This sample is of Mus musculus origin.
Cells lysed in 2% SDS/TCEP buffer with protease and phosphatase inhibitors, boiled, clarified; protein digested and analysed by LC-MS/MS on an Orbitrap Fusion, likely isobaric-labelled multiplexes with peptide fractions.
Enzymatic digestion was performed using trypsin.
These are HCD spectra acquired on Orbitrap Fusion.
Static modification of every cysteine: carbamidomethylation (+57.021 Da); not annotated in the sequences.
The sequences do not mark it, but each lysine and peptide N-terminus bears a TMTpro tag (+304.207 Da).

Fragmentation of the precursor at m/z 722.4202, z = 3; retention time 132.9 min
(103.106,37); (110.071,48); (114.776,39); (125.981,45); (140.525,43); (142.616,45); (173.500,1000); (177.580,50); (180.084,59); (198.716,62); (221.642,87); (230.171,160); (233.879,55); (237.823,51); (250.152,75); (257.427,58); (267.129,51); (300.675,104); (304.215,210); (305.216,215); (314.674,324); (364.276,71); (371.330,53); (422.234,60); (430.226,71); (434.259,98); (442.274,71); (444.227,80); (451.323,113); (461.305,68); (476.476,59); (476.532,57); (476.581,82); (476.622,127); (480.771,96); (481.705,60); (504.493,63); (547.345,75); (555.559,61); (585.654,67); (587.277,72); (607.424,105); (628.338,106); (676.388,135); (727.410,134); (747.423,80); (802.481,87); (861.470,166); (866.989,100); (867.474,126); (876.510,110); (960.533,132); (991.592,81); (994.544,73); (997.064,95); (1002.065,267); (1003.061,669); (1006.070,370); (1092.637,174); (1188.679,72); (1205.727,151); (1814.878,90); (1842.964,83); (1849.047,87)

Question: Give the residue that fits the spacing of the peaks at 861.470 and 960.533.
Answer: The match is valine (V): gap 99.063, residue mass 99.068.

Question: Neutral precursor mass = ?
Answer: Subtract 1.00728 from the m/z and multiply the result by 3: 2164.239 Da.

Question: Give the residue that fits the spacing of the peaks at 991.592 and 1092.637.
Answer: The gap comes to 101.045. The residue that fits is threonine (T), residue mass 101.048.

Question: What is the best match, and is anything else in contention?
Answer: ELEANVLTTAPDRK, secure

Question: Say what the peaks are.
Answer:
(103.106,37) [?]; (110.071,48) [?]; (114.776,39) [?]; (125.981,45) [?]; (140.525,43) [?]; (142.616,45) [?]; (173.500,1000) [?]; (177.580,50) [?]; (180.084,59) [?]; (198.716,62) [?]; (221.642,87) [?]; (230.171,160) [?]; (233.879,55) [?]; (237.823,51) [?]; (250.152,75) [?]; (257.427,58) [?]; (267.129,51) [?]; (300.675,104) [?]; (304.215,210) [y2++]; (305.216,215) [whole tag]; (314.674,324) [?]; (364.276,71) [?]; (371.330,53) [?]; (422.234,60) [?]; (430.226,71) [?]; (434.259,98) [b1]; (442.274,71) [?]; (444.227,80) [?]; (451.323,113) [y1]; (461.305,68) [?]; (476.476,59) [?]; (476.532,57) [?]; (476.581,82) [?]; (476.622,127) [?]; (480.771,96) [?]; (481.705,60) [?]; (504.493,63) [?]; (547.345,75) [b2]; (555.559,61) [?]; (585.654,67) [?]; (587.277,72) [?]; (607.424,105) [y2]; (628.338,106) [?]; (676.388,135) [b3]; (727.410,134) [?]; (747.423,80) [b4]; (802.481,87) [y4-NH3]; (861.470,166) [b5]; (866.989,100) [?]; (867.474,126) [?]; (876.510,110) [?]; (960.533,132) [b6]; (991.592,81) [y6]; (994.544,73) [?]; (997.064,95) [?]; (1002.065,267) [?]; (1003.061,669) [?]; (1006.070,370) [?]; (1092.637,174) [y7]; (1188.679,72) [?]; (1205.727,151) [y8]; (1814.878,90) [?]; (1842.964,83) [?]; (1849.047,87) [?]

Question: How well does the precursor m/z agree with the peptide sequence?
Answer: The theoretical m/z is 722.4189, which gives an error of +1.8 ppm.

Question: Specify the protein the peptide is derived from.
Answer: Structural maintenance of chromosomes protein 4 (Smc4, Q8CG47), residues 839 to 852.